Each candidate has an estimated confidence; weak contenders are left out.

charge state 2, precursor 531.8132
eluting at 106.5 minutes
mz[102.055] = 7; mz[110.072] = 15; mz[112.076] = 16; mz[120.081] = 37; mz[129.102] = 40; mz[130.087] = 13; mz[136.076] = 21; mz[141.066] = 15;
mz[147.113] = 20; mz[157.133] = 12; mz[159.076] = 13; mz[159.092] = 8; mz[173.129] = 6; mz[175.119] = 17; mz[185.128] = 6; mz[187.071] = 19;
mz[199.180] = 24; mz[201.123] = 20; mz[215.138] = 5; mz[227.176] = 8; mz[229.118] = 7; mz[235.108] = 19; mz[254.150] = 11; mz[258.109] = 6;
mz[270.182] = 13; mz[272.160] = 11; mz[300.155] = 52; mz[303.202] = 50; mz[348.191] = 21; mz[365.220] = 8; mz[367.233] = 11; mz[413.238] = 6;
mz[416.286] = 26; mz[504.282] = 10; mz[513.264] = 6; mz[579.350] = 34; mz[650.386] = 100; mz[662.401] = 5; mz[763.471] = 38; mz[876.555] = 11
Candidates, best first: {"ADLIAYLK(fo)K": "90%"}
Modified residues: formylation on K8
Molecular formula: C50H83N11O14
Intensity explained: 77%
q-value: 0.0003
Protein: Cytochrome c, somatic (Cycs, P62897)
Position in protein: 93-101
Organism: Mus musculus
Observed mass: 1061.612 Da
Identified fragments: 129.10 = y1-18; 130.09 = y1-17; 136.08 = Y immonium; 147.11 = y1; 157.13 = internal IA-28; 159.08 = a2; 185.13 = internal IA; 187.07 = b2; 199.18 = internal LI-28; 201.12 = internal DL-28; 227.18 = internal LI; 229.12 = internal DL; 235.11 = internal AY; 270.18 = internal LK(fo); 272.16 = a3; 300.16 = b3; 303.20 = y2; 348.19 = internal IAY; 413.24 = b4; 416.29 = y3; 504.28 = internal AYLK(fo); 579.35 = y4; 650.39 = y5; 763.47 = y6; 876.56 = y7

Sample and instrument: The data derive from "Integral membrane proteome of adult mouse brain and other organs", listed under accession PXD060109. Organism: Mus musculus. Sample conditions: genotype: wild type; material: skeletal muscle; extract: integral membrane fraction (carbonate-extracted); time: adult. Protease used: trypsin.